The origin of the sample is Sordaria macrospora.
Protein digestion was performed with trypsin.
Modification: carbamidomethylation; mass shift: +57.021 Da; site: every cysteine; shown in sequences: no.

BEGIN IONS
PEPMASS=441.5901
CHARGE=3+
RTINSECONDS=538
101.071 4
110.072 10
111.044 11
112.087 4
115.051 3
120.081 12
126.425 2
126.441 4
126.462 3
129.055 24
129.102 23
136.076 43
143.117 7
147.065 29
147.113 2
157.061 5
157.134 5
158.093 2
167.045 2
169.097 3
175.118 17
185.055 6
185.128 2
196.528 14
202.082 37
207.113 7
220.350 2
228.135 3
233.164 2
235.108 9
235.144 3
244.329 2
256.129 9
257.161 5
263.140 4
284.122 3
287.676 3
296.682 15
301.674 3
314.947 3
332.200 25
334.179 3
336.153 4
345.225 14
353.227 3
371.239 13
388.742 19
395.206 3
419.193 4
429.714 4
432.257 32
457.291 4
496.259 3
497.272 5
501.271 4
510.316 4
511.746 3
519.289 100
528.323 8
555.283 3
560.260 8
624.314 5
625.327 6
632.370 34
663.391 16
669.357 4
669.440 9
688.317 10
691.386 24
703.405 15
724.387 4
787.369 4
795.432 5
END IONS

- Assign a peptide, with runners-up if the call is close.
  1. RKATYALSSAVR: 99%

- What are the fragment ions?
  175.118 y(1), 345.225 y(3), 432.257 y(4), 519.289 y(5), 632.370 y(6), 703.405 y(7), 457.291 b(4), 691.386 b(6), 158.093 y(1)-NH3, 257.161 y(2)-NH3, 501.271 y(5)-H2O, 301.674 b(5)-H2O++, 663.391 a(6), 336.153 ATY internal, 112.087 imm. R-NH3, 136.076 imm. Y